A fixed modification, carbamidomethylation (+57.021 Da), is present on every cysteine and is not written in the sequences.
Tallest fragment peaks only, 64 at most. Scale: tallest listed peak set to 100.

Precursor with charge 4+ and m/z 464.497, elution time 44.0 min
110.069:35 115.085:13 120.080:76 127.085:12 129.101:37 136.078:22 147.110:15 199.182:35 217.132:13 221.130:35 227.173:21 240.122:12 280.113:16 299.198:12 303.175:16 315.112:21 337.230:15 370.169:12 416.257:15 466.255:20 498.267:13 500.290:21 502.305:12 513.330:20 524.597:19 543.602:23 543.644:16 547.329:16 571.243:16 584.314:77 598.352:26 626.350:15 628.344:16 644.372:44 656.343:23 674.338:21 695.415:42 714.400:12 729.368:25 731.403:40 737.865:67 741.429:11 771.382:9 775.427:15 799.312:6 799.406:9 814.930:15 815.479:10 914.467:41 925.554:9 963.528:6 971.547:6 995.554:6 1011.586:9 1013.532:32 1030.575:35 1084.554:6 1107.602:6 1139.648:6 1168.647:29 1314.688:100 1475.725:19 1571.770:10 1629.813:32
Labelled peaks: 110.069 -> H immonium, 120.080 -> F immonium, 199.182 -> a2+, 227.173 -> b2+, 303.175 -> y3+, 315.112 -> int GPC, 416.257 -> y4+, 466.255 -> y8++, 524.597 -> y13+++, 543.602 -> y14+++, 584.314 -> y10++, 656.343 -> y6-H2O+, 674.338 -> y6+, 737.865 -> y12++, 914.467 -> y8-NH3+, 1013.532 -> y9-NH3+, 1030.575 -> y9+, 1314.688 -> y11+, 1571.770 -> y13+
Possible sequences: {"LLGPCFHVTREELAGR": 0.99}
Modified residues: only the fixed ones
Elemental formula: C81H131N25O23S
Theoretical neutral mass: 1853.9570 Da
Explained intensity: 47%
Measured neutral mass: 1853.959 Da

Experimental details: The specimen is from Cyprinus carpio. Digestion enzyme: trypsin. These spectra were measured on TripleTOF 5600.